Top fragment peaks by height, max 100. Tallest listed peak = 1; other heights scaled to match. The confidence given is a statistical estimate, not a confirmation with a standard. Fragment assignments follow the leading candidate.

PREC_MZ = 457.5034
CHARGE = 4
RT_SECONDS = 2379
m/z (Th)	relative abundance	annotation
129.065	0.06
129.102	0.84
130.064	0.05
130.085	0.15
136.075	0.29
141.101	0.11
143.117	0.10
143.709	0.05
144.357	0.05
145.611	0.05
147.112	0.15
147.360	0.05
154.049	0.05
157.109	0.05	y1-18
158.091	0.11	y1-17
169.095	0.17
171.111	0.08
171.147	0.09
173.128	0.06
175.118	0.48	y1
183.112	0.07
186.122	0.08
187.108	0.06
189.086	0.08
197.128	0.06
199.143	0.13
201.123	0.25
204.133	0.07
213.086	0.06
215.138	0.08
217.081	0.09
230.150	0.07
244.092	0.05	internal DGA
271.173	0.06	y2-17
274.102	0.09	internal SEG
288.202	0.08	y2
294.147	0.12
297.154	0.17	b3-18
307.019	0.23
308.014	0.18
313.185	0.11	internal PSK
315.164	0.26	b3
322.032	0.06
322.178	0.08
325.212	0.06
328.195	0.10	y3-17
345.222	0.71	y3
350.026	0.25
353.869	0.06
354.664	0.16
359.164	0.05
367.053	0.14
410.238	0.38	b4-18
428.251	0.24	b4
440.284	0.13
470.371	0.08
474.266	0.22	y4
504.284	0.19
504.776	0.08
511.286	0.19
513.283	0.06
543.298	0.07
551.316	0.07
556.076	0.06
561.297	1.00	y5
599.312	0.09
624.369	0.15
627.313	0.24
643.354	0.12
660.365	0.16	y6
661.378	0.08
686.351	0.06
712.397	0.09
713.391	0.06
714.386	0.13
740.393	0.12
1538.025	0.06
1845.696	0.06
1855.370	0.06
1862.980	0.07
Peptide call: EGKIPSKDGAALVSEGIR (very likely, 90%)
Mods: none
Formula: C78H135N23O27
Precursor error: -2.9 ppm
Share of listed intensity explained: 37%
Bond coverage: 8 of 17
Protein match: DUF5667 domain-containing protein (NITMOv2_1023, A0A0K2G948)
Observed mass: 1825.984 Da

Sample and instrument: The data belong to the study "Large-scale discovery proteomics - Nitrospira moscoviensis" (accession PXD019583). In terms of species, the sample is from Nitrospira moscoviensis. Sample conditions: run type: fraction series; strain: M-1; genome: NZ_CP011801.1; material: cells; medium: NOB mineral salts medium with nitrite; setting: membrane bioreactor, steady state; extract: soluble protein fraction, high pH reversed-phase fractionated; fraction: high pH fraction 3. The digest was prepared with trypsin. Mass spectrometer used: Q Exactive.